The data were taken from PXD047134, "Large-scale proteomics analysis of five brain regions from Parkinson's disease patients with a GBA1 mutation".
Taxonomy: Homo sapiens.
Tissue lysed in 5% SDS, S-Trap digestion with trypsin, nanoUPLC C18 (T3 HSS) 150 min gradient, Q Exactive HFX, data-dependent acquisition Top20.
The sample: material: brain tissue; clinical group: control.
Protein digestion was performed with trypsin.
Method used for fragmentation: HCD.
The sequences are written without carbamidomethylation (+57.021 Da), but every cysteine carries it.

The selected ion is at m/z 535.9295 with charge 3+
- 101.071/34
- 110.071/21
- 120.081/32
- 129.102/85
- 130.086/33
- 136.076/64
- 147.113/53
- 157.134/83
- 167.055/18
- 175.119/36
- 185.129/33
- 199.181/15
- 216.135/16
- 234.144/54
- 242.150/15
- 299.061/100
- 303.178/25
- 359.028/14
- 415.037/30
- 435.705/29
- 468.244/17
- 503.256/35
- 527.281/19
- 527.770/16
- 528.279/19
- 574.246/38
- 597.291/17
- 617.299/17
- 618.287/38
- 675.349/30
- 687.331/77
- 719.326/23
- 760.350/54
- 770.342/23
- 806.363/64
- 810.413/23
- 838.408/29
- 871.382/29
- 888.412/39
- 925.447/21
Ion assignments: 175.119 y1+ +R | 303.178 y2+ +Q | 503.256 y4+ +AE | 618.287 y5+ +D | 719.326 y6+ +T | 806.363 y7+ +S | 574.246 b6+ | 687.331 b7+ +L | 101.071 Q immonium
Top candidate: KADGSDLISTDAEQR, 0.99
Modified residues: none
Formula: C64H108N20O28
Calculated monoisotopic mass: 1604.7642 Da
Share of listed intensity explained: 26%
Bond coverage: 8 of 14
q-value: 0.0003
From protein: PEX5-related protein (PEX5L, Q8IYB4)
Precursor neutral mass: 1604.767 Da
Residues whose order the peaks leave open: K1-D6, A12-E13
Apparently also in the isolation window: ALQYEYASK/2 at m/z 536.77, with 147.113 y1+ | 185.129 b2+ | 234.144 y2+ | 468.244 y4+ | 597.291 y5+ | 760.350 y6+ | 888.412 y7+